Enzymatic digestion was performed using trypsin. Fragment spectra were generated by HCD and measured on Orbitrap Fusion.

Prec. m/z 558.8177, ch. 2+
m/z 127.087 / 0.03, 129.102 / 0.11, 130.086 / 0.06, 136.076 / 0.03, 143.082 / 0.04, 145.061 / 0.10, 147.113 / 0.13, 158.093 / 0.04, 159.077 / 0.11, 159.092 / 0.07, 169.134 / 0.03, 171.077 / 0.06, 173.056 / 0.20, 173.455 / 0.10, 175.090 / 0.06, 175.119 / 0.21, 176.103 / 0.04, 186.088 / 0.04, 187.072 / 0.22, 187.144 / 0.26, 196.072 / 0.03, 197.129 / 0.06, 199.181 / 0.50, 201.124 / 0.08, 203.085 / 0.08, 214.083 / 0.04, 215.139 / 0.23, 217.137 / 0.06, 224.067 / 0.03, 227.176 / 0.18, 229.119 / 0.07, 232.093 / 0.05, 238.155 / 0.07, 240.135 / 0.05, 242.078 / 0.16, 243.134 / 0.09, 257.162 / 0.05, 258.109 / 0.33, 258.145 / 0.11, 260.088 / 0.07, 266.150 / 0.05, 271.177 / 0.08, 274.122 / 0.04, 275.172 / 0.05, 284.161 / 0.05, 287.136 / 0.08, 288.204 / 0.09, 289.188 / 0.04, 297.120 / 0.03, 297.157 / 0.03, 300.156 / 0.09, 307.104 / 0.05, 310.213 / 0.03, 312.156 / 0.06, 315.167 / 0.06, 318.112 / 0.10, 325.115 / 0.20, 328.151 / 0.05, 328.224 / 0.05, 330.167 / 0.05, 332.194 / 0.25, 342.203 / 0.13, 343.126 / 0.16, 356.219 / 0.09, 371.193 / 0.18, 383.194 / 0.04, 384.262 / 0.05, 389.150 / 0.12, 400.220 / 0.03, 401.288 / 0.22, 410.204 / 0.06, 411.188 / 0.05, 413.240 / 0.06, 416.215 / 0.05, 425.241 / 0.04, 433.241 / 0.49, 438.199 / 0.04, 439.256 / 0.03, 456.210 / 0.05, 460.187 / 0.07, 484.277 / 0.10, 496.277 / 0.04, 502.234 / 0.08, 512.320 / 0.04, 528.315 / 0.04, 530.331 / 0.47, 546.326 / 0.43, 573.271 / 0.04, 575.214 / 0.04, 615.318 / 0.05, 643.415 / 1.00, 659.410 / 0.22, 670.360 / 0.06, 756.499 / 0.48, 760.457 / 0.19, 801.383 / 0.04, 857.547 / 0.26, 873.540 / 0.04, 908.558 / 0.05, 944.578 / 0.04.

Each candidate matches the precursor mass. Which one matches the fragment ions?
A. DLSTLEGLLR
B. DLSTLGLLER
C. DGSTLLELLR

(C)

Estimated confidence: firm, 99%
Fragment annotation:
643.415 → y5
756.499 → y6
530.331 → y4
857.547 → y7
401.288 → y3
175.119 → y1
173.056 → b2
343.126 → b4-H2O
242.078 → b3-H2O
145.061 → a2
288.204 → y2
356.219 → int. LLE
271.177 → y2-NH3
260.088 → b3
232.093 → a3
456.210 → b5-H2O
384.262 → y3-NH3
328.224 → int. TLL
944.578 → y8
512.320 → y4-H2O
158.093 → y1-NH3
310.213 → int. TLL-H2O